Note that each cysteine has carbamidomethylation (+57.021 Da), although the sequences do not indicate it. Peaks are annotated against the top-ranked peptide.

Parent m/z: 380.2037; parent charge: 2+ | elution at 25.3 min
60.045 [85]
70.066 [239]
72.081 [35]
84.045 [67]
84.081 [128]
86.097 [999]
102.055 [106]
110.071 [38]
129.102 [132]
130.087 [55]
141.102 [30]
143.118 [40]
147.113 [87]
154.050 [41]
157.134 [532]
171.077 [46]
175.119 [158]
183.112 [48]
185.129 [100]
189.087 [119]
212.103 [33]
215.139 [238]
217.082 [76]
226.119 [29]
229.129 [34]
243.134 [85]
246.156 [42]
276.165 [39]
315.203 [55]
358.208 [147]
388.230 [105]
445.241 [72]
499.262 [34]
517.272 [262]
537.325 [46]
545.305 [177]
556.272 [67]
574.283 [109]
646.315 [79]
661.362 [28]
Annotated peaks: 175.119 [y1], 246.156 [y2], 388.230 [y4], 517.272 [y5], 646.315 [y6], 243.134 [b2], 229.129 [y2-17], 499.262 [y5-18], 215.139 [a2], 84.045 [imm(E-18)], 86.097 [imm(L/I)], 102.055 [imm(E)]
Proposed sequence: LEEAAAR
Confidence: firm, 99%
Modified residues: none
Calculated mass: 758.3923 Da
Error: +0.8 ppm
Bond coverage: 5 of 6
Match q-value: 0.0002
From protein: Spectrin beta chain (Sptbn4, Q8VIE5)
Location: 754-760
Protein's organism: Mus musculus
Measured neutral mass: 758.393 Da
Order taken from the database: none

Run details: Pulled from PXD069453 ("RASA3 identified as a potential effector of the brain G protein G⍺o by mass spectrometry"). Species: Mus musculus. Peptides were produced with trypsin as the protease. Fragmentation by HCD; spectra measured on Q Exactive Plus.